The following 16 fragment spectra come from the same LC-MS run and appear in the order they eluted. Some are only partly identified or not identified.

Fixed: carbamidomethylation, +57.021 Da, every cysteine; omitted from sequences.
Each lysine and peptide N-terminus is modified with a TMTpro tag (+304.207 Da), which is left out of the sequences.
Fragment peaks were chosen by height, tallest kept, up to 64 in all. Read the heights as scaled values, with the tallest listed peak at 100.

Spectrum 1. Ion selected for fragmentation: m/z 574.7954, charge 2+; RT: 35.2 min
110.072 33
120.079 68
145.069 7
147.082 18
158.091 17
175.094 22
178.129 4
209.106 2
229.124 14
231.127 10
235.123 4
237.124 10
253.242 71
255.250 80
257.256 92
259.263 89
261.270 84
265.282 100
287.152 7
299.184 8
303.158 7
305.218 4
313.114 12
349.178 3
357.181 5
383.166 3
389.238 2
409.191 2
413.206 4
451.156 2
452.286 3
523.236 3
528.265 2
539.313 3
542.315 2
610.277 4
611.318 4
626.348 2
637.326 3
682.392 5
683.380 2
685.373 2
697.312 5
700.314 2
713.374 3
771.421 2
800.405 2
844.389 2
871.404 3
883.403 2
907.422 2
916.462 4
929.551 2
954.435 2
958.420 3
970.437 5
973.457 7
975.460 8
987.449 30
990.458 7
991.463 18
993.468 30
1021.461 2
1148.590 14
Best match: FSSSSSSR 0.90
Modified residues: only the fixed ones
Monoisotopic mass: 1147.5794 Da
Mass error: -2.7 ppm
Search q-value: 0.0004
Observed mass: 1147.576 Da
Marked peaks: 349.178 = y3, 610.277 = y6, 697.312 = y7, 452.286 = b1, 539.313 = b2, 626.348 = b3, 713.374 = b4, 800.405 = b5, 158.091 = y1-NH3, 1148.590 = prec, 120.079 = F immonium

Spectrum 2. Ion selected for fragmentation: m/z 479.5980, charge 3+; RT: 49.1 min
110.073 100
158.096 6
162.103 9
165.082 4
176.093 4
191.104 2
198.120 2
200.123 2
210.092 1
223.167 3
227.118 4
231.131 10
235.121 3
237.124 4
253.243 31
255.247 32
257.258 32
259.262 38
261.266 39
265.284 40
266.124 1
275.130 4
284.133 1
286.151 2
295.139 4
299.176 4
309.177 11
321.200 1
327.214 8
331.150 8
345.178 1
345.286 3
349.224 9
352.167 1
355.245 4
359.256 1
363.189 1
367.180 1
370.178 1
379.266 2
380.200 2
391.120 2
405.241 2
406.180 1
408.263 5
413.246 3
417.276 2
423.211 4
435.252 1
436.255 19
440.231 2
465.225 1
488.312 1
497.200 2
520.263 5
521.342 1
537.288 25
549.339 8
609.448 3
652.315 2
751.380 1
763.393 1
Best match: MLHVDPHQR 0.99
Modified residues: only the fixed ones
Monoisotopic mass: 1435.7679 Da
Mass error: +3.0 ppm
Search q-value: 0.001
Observed mass: 1435.772 Da
Marked peaks: 440.231 = y3, 537.288 = y4, 652.315 = y5, 751.380 = y6, 436.255 = b1, 549.339 = b2, 286.151 = y2-NH3, 423.211 = y3-NH3, 520.263 = y4-NH3, 408.263 = a1, 521.342 = a2, 110.073 = H immonium

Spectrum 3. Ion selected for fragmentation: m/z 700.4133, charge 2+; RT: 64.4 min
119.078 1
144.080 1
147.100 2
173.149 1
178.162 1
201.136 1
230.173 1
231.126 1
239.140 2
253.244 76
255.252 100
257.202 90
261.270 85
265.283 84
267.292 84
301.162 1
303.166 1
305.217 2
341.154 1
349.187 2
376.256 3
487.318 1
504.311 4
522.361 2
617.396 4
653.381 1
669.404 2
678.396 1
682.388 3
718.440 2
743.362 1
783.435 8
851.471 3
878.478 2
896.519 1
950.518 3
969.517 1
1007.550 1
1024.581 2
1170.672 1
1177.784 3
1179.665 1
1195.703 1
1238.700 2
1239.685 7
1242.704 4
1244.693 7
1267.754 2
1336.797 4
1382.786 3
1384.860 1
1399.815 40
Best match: AQITCAK 0.90
Modified residues: only the fixed ones
Monoisotopic mass: 1398.8150 Da
Mass error: -2.1 ppm
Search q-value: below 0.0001
Observed mass: 1398.812 Da
Marked peaks: 522.361 = y2, 682.388 = y3, 783.435 = y4, 896.519 = y5, 1024.581 = y6, 376.256 = b1, 504.311 = b2, 617.396 = b3, 718.440 = b4, 878.478 = b5, 1007.550 = y6-NH3, 305.217 = intact tag

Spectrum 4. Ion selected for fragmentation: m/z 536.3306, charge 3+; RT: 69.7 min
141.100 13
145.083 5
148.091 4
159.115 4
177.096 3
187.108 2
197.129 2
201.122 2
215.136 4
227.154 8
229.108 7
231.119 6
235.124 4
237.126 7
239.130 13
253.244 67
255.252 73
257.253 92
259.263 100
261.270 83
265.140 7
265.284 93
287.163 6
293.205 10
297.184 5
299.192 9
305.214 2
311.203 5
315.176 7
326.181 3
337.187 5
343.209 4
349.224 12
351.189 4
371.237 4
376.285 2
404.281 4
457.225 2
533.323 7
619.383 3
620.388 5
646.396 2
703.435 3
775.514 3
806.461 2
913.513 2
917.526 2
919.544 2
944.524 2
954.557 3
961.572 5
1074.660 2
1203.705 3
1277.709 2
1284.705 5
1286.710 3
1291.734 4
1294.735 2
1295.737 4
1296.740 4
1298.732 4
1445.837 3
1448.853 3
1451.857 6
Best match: VELGEKPAR 0.90
Modified residues: only the fixed ones
Monoisotopic mass: 1605.9699 Da
Mass error: +0.0 ppm
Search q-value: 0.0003
Observed mass: 1605.970 Da
Marked peaks: 343.209 = y3, 775.514 = y4, 961.572 = y6, 1074.660 = y7, 1203.705 = y8, 404.281 = b1, 533.323 = b2, 703.435 = b4, 326.181 = y3-NH3, 376.285 = a1, 305.214 = intact tag

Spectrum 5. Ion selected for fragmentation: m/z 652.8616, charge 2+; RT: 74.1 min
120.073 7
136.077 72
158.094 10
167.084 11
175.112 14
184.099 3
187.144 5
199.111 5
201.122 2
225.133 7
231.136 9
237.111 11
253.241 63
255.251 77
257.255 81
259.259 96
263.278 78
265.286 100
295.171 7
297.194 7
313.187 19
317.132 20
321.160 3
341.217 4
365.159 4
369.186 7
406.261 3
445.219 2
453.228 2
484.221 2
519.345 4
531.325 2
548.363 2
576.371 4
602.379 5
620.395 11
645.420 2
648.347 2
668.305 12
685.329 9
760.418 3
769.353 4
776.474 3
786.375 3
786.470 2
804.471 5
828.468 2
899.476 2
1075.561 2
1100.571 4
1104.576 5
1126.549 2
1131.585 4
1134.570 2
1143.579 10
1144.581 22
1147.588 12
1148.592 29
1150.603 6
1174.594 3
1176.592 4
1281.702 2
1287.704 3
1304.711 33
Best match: TLTPSYYR 0.98
Modified residues: only the fixed ones
Monoisotopic mass: 1303.7097 Da
Mass error: -0.8 ppm
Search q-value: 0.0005
Observed mass: 1303.709 Da
Marked peaks: 685.329 = y5, 786.375 = y6, 406.261 = b1, 519.345 = b2, 620.395 = b3, 804.471 = b5, 158.094 = y1-NH3, 484.221 = y3-NH3, 668.305 = y5-NH3, 769.353 = y6-NH3, 602.379 = b3-H2O, 786.470 = b5-H2O, 1304.711 = prec, 136.077 = Y immonium

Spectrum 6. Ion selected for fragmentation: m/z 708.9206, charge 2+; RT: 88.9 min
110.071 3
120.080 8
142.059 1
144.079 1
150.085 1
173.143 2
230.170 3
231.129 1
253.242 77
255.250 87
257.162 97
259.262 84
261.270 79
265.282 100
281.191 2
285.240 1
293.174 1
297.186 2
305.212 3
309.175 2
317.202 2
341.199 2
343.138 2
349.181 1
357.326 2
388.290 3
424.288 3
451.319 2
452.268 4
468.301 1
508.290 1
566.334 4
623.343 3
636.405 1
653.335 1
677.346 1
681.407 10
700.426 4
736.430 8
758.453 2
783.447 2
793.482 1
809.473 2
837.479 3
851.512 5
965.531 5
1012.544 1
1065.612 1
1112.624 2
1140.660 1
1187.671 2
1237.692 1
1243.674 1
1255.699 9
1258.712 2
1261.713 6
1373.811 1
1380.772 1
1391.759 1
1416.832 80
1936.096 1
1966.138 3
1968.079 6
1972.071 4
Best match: FNGITEK 0.90
Modified residues: only the fixed ones
Monoisotopic mass: 1415.8270 Da
Mass error: -0.2 ppm
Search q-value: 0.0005
Observed mass: 1415.827 Da
Marked peaks: 451.319 = y1, 681.407 = y3, 851.512 = y5, 623.343 = b3, 736.430 = b4, 837.479 = b5, 424.288 = a1, 1416.832 = prec, 120.080 = F immonium, 305.212 = intact tag

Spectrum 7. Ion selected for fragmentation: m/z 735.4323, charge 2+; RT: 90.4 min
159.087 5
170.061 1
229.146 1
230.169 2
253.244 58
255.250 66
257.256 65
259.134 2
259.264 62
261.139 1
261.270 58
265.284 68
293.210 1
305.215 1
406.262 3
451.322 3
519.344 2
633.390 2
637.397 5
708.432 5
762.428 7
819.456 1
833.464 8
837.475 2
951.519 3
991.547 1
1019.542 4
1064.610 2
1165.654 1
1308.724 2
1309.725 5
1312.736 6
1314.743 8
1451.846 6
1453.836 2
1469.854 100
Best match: TINEAWK 0.90
Modified residues: only the fixed ones
Monoisotopic mass: 1468.8535 Da
Mass error: -2.4 ppm
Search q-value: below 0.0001
Observed mass: 1468.850 Da
Marked peaks: 451.322 = y1, 637.397 = y2, 708.432 = y3, 837.475 = y4, 951.519 = y5, 1064.610 = y6, 406.262 = b1, 519.344 = b2, 633.390 = b3, 762.428 = b4, 833.464 = b5, 1019.542 = b6, 819.456 = y4-H2O, 991.547 = a6, 1469.854 = prec, 305.215 = intact tag

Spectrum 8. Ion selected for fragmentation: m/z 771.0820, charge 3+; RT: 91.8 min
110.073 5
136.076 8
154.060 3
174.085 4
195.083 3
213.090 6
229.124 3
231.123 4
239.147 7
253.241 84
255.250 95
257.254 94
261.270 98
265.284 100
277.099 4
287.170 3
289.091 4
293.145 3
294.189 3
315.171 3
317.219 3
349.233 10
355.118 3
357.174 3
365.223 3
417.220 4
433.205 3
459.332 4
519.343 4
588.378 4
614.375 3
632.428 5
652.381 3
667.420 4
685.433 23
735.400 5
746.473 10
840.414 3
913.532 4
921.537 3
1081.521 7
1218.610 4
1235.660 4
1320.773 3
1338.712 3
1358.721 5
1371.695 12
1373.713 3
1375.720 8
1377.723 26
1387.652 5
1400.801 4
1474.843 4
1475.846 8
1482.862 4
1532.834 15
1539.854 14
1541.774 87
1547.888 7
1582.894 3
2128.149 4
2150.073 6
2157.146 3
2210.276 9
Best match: LTLNCQNSYVEPHK 0.90
Modified residues: only the fixed ones
Monoisotopic mass: 2310.2287 Da
Mass error: -2.0 ppm
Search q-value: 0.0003
Observed mass: 2310.224 Da
Marked peaks: 588.378 = y2, 685.433 = y3, 913.532 = y5, 840.414 = y11++, 519.343 = b2, 632.428 = b3, 746.473 = b4, 1235.660 = b8, 667.420 = y3-H2O, 1218.610 = b8-NH3, 110.073 = H immonium, 136.076 = Y immonium

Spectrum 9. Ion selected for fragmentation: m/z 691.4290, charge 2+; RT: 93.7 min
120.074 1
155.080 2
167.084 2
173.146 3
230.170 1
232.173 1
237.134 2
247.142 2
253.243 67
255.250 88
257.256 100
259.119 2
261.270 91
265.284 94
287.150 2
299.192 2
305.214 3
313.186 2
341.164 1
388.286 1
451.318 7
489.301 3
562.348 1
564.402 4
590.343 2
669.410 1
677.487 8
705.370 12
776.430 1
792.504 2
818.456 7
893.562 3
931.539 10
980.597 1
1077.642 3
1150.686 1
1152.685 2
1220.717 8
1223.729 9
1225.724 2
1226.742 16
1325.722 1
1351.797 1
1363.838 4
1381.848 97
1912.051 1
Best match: PSTDLLK 0.90
Modified residues: only the fixed ones
Monoisotopic mass: 1380.8474 Da
Mass error: -2.8 ppm
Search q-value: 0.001
Observed mass: 1380.843 Da
Marked peaks: 451.318 = y1, 564.402 = y2, 677.487 = y3, 792.504 = y4, 893.562 = y5, 980.597 = y6, 489.301 = b2, 590.343 = b3, 705.370 = b4, 818.456 = b5, 931.539 = b6, 562.348 = a3, 1381.848 = prec, 305.214 = intact tag

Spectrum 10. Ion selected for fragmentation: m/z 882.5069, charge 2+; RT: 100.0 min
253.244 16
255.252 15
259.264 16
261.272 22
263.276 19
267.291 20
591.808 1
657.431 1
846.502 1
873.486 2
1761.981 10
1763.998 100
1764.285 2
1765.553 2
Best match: LSTLQSTYDK 0.60
Observed mass: 1762.999 Da
Marked peaks: 873.486 = prec-H2O++, 1763.998 = prec

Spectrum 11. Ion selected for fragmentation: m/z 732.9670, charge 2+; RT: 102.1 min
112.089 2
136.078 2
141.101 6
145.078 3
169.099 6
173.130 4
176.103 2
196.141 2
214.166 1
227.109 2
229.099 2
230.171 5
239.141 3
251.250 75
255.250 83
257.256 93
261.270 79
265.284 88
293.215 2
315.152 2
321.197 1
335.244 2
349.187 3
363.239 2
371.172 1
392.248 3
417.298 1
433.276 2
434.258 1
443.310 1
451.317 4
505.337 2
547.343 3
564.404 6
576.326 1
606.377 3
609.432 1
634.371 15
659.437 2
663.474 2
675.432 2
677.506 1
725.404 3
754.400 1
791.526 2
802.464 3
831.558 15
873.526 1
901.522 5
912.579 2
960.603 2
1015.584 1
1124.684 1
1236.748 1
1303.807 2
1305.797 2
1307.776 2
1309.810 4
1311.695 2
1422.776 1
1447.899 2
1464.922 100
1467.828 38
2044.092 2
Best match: SLEPAVLK 0.90
Modified residues: only the fixed ones
Monoisotopic mass: 1463.9209 Da
Mass error: -1.0 ppm
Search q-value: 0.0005
Observed mass: 1463.919 Da
Marked peaks: 451.317 = y1, 564.404 = y2, 663.474 = y3, 831.558 = y5, 960.603 = y6, 392.248 = b1, 505.337 = b2, 634.371 = b3, 802.464 = b5, 901.522 = b6, 606.377 = a3, 1464.922 = prec

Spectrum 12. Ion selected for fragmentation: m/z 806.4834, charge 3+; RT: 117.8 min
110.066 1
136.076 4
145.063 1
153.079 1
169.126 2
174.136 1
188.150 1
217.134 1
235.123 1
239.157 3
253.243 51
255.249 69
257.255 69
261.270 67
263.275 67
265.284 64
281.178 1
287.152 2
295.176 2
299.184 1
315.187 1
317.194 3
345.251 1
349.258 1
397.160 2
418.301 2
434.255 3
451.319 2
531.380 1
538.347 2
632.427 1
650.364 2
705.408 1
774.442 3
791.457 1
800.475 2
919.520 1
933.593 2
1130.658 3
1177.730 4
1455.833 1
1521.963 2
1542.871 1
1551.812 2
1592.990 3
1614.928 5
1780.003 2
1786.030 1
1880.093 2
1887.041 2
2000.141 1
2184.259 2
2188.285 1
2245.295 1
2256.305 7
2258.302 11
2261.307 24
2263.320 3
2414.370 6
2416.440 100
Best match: LLTLESEKEEVSK 0.90
Modified residues: only the fixed ones
Monoisotopic mass: 2416.4246 Da
Mass error: +1.5 ppm
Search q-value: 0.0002
Observed mass: 2416.428 Da
Marked peaks: 451.319 = y1, 538.347 = y2, 1786.030 = y10, 1887.041 = y11, 2000.141 = y12, 418.301 = b1, 531.380 = b2, 632.427 = b3, 1880.093 = b11, 800.475 = prec-H2O+++

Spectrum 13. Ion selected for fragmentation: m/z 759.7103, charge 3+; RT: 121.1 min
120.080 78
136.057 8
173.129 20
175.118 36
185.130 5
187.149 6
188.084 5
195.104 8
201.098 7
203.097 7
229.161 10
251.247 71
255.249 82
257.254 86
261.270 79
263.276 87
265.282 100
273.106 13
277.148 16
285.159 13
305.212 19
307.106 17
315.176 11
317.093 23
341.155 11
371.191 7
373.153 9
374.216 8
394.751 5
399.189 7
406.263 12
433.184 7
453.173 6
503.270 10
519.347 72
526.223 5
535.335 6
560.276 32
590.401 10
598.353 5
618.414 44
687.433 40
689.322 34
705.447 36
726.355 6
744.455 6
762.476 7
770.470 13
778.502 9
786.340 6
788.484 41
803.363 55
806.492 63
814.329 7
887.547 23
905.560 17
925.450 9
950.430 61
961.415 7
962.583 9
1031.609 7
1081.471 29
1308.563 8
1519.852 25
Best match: TLVSTVGSM[+15.9949]MFNEGEAQR 0.95
Modified residues: oxidation on M9
Monoisotopic mass: 2276.1102 Da
Mass error: -0.5 ppm
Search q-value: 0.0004
Observed mass: 2276.109 Da
Marked peaks: 175.118 = y1, 374.216 = y3, 560.276 = y5, 689.322 = y6, 803.363 = y7, 950.430 = y8, 1081.471 = y9, 406.263 = b1, 519.347 = b2, 618.414 = b3, 705.447 = b4, 806.492 = b5, 905.560 = b6, 962.583 = b7, 786.340 = y7-NH3, 1308.563 = y12-CH4SO, 687.433 = b4-H2O, 788.484 = b5-H2O, 887.547 = b6-H2O, 1031.609 = b8-H2O, 778.502 = a5, 120.080 = F immonium, 305.212 = intact tag

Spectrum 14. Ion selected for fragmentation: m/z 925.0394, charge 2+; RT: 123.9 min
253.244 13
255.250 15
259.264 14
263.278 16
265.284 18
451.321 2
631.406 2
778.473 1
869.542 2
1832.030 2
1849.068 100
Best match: NLVFSDGYVVK 0.90
Modified residues: only the fixed ones
Monoisotopic mass: 1848.0642 Da
Mass error: +0.0 ppm
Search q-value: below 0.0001
Observed mass: 1848.064 Da
Marked peaks: 451.321 = y1, 869.542 = y5, 631.406 = b3, 778.473 = b4, 1849.068 = prec

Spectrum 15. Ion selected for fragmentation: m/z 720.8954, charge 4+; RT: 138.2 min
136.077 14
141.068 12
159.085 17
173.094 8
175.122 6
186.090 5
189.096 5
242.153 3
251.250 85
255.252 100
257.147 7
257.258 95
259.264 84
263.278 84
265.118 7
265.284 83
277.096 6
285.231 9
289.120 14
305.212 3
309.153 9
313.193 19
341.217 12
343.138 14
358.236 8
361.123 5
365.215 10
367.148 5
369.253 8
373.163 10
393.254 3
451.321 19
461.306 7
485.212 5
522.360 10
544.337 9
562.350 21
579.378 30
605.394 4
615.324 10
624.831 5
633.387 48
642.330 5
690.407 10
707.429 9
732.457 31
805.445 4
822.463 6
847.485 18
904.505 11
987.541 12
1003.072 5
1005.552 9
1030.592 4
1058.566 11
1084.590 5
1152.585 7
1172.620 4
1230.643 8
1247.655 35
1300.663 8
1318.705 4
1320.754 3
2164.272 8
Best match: GVTAVDGTANGALALLGSGEDQGAK 0.99
Modified residues: only the fixed ones
Monoisotopic mass: 2879.5486 Da
Mass error: +1.4 ppm
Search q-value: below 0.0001
Observed mass: 2879.552 Da
Marked peaks: 451.321 = y1, 522.360 = y2, 579.378 = y3, 707.429 = y4, 822.463 = y5, 1152.585 = y9, 461.306 = b2, 562.350 = b3, 633.387 = b4, 732.457 = b5, 847.485 = b6, 904.505 = b7, 1005.552 = b8, 1247.655 = b11, 1318.705 = b12, 690.407 = y4-NH3, 805.445 = y5-NH3, 624.831 = y10-NH3++, 544.337 = b3-H2O, 987.541 = b8-H2O, 1058.566 = b9-H2O, 1172.620 = b10-H2O, 1230.643 = b11-NH3, 1300.663 = b12-H2O, 605.394 = a4, 305.212 = intact tag

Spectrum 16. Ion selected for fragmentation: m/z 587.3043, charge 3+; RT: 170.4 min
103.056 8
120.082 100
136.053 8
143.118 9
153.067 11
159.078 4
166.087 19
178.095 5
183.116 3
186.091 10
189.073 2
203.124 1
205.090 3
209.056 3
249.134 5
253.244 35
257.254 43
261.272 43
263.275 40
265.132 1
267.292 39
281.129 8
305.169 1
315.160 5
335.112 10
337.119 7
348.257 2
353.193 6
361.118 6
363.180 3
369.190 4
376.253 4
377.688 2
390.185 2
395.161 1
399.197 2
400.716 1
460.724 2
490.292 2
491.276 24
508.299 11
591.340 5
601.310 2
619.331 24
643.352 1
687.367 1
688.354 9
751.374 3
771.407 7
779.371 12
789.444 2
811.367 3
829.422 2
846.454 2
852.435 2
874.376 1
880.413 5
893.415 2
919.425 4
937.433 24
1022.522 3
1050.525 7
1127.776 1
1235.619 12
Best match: ALMAAYESREAPF 0.85
Modified residues: only the fixed ones
Monoisotopic mass: 1758.8935 Da
Mass error: -1.4 ppm
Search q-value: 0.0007
Observed mass: 1758.891 Da
Marked peaks: 166.087 = y1, 619.331 = y5, 376.253 = b1, 601.310 = y5-H2O, 688.354 = y6-H2O, 348.257 = a1, 120.082 = F immonium

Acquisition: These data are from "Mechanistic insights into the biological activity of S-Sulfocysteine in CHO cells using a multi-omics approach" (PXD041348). Species: Cricetulus griseus. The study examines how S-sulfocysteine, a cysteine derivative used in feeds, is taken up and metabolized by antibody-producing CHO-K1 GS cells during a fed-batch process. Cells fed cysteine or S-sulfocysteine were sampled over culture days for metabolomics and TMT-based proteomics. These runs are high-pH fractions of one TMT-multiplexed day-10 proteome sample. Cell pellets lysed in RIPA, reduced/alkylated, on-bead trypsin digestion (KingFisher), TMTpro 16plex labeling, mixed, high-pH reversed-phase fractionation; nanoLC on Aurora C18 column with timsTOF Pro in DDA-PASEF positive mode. Recorded for this sample: run type: fraction series; strain: CHO-K1 GS; material: cells; extract: tryptic peptides, high pH reversed-phase fraction; fraction: fraction 3. Digested with trypsin. Spectra from timsTOF Pro.